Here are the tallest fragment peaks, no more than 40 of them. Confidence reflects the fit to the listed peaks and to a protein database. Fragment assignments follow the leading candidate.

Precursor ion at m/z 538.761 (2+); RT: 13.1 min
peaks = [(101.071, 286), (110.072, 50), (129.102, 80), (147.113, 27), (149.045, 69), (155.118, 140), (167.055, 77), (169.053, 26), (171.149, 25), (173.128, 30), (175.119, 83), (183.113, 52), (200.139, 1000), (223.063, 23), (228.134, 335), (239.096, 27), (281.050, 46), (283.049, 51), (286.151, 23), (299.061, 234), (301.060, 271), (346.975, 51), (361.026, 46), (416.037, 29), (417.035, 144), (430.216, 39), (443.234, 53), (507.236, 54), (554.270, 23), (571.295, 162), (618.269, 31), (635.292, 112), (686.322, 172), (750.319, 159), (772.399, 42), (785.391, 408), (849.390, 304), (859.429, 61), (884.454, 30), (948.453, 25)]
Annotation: 175.119 is y1+ +R; 507.236 is y4+ +GM(+15.99)Q; 635.292 is y5+ +Q; 750.319 is y6+ +D; 849.390 is y7+ +V; 948.453 is y8+ +V; 228.134 is b2+ +(+57.02)-AV; 286.151 is y2-NH3+; 443.234 is y4-CH4SO+; 571.295 is y5-CH4SO+; 618.269 is y5-NH3+; 686.322 is y6-CH4SO+; 785.391 is y7-CH4SO+; 884.454 is y8-CH4SO+; 101.071 is a1+; 200.139 is a2+
Best candidate: (+57.02)-AVVDQGM(+15.99)QR
Confidence in the match: probable
Other candidates: none close
Modifications: carbamidomethylation on the N-terminus and oxidation on M7; Calculated mass: 1075.5080 Da; Intensity explained: 66%; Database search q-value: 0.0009; Protein: Small ribosomal subunit protein uS11c (rps11, P56802); Measured neutral mass: 1075.507 Da

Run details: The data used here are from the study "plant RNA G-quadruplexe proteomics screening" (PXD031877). The sample material stems from Arabidopsis thaliana. Sample conditions: material: 7-day-old seedling lysate. The peptides come from proteins digested with trypsin. MS used: Q Exactive HF-X.